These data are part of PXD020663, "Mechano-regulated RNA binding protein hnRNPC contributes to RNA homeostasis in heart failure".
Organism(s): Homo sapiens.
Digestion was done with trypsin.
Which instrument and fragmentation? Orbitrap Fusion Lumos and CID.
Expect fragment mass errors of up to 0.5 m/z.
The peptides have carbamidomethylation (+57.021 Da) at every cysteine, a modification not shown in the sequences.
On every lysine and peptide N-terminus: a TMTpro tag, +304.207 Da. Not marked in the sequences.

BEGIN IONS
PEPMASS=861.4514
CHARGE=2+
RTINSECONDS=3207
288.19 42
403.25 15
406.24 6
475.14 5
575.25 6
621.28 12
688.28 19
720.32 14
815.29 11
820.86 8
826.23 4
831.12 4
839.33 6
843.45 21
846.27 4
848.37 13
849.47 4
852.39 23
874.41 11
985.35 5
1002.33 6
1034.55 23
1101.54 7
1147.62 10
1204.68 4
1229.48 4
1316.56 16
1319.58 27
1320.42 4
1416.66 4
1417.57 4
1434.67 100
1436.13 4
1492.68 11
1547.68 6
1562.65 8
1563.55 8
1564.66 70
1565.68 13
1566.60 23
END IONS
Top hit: TSQVQGELGDDLR
Probability: 99%
Not ruled out: none
Modifications: only the fixed ones
Calculated monoisotopic mass: 1720.8916 Da
Mass error: -2.0 ppm
Organism: Homo sapiens
Peak identities: 1434.67 is b11, 288.19 is y2, 1319.58 is b10, 852.39 is p-H2O(2+), 1034.55 is b7, 688.28 is y6, 1316.56 is y12, 403.25 is y3, 720.32 is b4, 848.37 is b5, 621.28 is b3, 874.41 is y8, 1147.62 is b8, 1101.54 is y10, 575.25 is y5, 1547.68 is b12, 406.24 is b1, 1002.33 is y9, 985.35 is y9-NH3, 475.14 is b2-H2O, 1229.48 is y11, 1417.57 is b11-NH3, 1320.42 is b10 isotope, 1204.68 is b9, 1416.66 is b11-H2O, 849.47 is b5 isotope